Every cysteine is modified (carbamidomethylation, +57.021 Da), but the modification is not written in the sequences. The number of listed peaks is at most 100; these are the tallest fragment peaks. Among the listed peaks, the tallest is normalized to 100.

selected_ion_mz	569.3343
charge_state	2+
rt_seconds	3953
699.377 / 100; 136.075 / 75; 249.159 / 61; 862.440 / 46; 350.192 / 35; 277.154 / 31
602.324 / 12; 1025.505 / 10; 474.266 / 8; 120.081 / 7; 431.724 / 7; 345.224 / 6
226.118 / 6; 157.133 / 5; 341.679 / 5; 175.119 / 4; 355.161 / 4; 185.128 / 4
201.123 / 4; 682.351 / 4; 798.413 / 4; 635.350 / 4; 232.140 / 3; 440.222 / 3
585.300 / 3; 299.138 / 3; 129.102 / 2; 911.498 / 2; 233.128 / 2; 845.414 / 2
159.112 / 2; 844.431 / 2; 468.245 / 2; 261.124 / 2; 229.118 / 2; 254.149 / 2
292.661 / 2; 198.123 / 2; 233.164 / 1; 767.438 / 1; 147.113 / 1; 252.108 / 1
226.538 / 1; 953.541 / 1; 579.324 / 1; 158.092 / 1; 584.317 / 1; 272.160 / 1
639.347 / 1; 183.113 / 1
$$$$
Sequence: IASVLTIHNLG
Estimated probability: 55%
Runners-up: anything else (45%)
Observed mass: 1136.654 Da
Marked peaks:
- y5^2, 277.154
- a2, 157.133
- b2, 185.128
- y4, 440.222
- b3-H2O, 254.149
- y7, 767.438
- y9, 953.541
- b3, 272.160

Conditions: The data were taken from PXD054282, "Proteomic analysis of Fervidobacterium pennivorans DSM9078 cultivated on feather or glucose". This sample is of Fervidobacterium pennivorans DSM 9078 origin. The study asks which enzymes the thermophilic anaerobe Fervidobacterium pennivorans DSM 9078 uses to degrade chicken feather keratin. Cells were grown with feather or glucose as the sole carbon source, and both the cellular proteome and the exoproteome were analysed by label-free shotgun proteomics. Recorded for this sample: strain: DSM 9078; genome: CP003260. The proteins had been digested by trypsin. The mass spectrometer used for acquisition was Orbitrap Exploris 480.